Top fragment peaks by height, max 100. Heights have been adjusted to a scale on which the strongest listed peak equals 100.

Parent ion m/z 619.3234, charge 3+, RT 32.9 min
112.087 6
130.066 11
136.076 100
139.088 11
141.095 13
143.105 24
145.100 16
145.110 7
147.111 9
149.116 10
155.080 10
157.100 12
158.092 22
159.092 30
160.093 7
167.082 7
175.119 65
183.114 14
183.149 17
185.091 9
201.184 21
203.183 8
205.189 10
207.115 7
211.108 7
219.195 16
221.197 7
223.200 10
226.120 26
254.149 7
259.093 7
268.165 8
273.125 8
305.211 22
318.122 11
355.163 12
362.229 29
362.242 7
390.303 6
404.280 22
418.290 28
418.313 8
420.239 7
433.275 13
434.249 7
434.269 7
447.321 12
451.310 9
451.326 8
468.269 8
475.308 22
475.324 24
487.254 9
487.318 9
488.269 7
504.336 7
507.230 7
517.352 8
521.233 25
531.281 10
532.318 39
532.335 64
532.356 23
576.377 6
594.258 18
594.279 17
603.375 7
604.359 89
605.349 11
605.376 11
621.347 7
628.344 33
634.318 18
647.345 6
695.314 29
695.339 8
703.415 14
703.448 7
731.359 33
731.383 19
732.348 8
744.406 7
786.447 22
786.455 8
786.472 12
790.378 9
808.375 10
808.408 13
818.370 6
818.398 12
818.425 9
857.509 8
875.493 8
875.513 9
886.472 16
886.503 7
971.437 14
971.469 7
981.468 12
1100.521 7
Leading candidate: [+304.2054]-GLEVTAYSPLGSSDR
Estimated probability: 0.99
Next best: -
Theoretical neutral mass: 1854.9630 Da
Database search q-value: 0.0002
From protein: Aldo-keto reductase family 1 member A1 (AKR1A1, A0ABI8A098)
Observed mass: 1854.948 Da
Peaks accounted for: imm. R-NH3 = 112.09 | imm. Y = 136.08 | y1-NH3 = 158.09 | y1 = 175.12 | internal PLG = 268.17 | whole tag = 305.21 | b1 = 362.23 | a2 = 447.32 | b2 = 475.32 | y5 = 521.23 | a3 = 576.38 | b3 = 604.36 | y6 = 634.32 | b4 = 703.42 | y7 = 731.36 | b5-H2O = 786.47 | y8 = 818.40 | b6-H2O = 857.51 | b6 = 875.51 | y9 = 981.47

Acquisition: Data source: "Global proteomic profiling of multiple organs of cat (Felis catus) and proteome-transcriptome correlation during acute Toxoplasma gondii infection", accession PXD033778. Taxonomy: Felis catus. Recorded for this sample: time: 7 days post-infection. Proteolytic enzyme: trypsin. Note that the instrument was TripleTOF 5600.